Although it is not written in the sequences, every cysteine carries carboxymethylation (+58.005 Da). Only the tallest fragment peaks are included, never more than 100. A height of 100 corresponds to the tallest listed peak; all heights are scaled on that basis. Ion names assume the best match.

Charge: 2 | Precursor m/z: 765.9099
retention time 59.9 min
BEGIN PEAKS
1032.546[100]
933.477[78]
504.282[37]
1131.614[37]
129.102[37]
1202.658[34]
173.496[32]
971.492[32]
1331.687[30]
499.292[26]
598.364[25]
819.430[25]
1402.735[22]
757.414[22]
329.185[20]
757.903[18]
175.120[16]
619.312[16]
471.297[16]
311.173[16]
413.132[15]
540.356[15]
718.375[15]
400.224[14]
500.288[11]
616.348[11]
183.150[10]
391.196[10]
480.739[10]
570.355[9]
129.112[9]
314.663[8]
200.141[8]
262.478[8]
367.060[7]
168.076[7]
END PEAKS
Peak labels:
1032.546  y9
933.477  y8
504.282  y4
1131.614  y10
1202.658  y11
1331.687  y12
499.292  b5
598.364  b6
819.430  y7
1402.735  y13
757.414  prec-NH3++
329.185  b3
175.120  y1
619.312  y5
471.297  a5
311.173  b3-H2O
718.375  y6
400.224  b4
391.196  y3
200.141  b2
Match: KAEAVVNTVDISER
Conf.: high, 99%
Mods: none | Chemical formula: C64H111N19O24 | Monoisotopic mass: 1529.8049 Da | Precursor mass error: +0.2 ppm | Share of listed intensity explained: 70%

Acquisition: Source organism: Homo sapiens. Conditions of this sample: material: immortalized podocytes, streptavidin pulldown; treatment: BioID bait Cdc42; genotype: wild type. Digest: trypsin. Spectra were acquired on Orbitrap Fusion.